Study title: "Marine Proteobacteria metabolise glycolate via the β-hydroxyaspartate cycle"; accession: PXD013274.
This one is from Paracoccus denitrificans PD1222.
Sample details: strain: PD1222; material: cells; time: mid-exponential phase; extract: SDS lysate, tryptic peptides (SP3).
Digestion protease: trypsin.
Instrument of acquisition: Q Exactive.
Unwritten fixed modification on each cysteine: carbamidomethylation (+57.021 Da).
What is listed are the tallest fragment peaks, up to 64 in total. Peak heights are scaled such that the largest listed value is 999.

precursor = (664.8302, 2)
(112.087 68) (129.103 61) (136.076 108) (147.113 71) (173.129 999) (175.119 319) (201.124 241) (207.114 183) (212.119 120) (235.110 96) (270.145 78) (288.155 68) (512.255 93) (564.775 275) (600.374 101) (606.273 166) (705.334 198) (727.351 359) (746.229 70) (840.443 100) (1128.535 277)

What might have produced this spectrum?
SISSNLSQEAHR
Confidence: 99%

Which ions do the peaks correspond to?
{"y1": 175.119, "y4": 512.255, "y6": 727.351, "y7": 840.443, "y10": 1128.535, "y10^2": 564.775, "b2": 201.124, "b3": 288.155, "b3-18": 270.145, "a2": 173.129, "immonium R-17": 112.087}

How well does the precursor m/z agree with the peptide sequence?
Taking 664.8313 as the calculated m/z, the error equals -1.6 ppm.

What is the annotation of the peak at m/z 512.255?
The peak at m/z 512.255 is y4: the last 4 residues (EAHR), charge 1+.

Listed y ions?
y1, y4, y6, y7 and y10.

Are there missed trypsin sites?
No, none.